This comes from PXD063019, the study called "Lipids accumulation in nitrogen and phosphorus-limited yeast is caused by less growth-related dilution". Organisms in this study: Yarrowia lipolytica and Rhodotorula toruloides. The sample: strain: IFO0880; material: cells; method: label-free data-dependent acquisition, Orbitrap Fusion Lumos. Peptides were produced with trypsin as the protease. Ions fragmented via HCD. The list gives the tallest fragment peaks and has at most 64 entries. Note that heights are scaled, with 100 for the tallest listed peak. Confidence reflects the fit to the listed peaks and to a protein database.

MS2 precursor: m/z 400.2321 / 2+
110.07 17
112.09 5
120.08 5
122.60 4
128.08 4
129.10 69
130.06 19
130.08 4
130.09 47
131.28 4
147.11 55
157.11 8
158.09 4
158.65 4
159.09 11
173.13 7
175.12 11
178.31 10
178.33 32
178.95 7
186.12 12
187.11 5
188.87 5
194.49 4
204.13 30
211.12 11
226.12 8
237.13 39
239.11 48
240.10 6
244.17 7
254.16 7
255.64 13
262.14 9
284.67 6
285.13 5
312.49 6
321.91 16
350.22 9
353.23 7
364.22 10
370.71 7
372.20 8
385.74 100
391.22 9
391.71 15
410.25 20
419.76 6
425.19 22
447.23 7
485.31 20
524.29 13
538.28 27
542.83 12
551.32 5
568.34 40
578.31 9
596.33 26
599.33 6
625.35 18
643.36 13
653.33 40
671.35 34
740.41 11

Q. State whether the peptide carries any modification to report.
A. Modifications to report: none.

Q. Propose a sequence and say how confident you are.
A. RPVGWGK
Certainty: 99%

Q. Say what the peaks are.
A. 147.11: y1+ +K, 204.13: y2+ +G, 447.23: y4+ +GW, 643.36: y6+ +PV, 254.16: b2+ +RP, 353.23: b3+ +V, 410.25: b4+ +G, 596.33: b5+ +W, 129.10: y1-H2O+, 130.09: y1-NH3+, 186.12: y2-H2O+, 187.11: y2-NH3+, 372.20: y3-H2O+, 237.13: b2-NH3+, 568.34: a5+, 391.71: prec-NH3++, 112.09: immonium R-NH3, 159.09: immonium W

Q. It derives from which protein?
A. 30S ribosomal protein S10 (Rt10032_c01g0537, A0A511K863, Rhodotorula toruloides), residues 206 to 212; number of other genes with the same peptide: 2.

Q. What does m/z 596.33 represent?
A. The peak at m/z 596.33 is b5+: the first 5 residues (RPVGW), charge 1+.

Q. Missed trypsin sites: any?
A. Zero.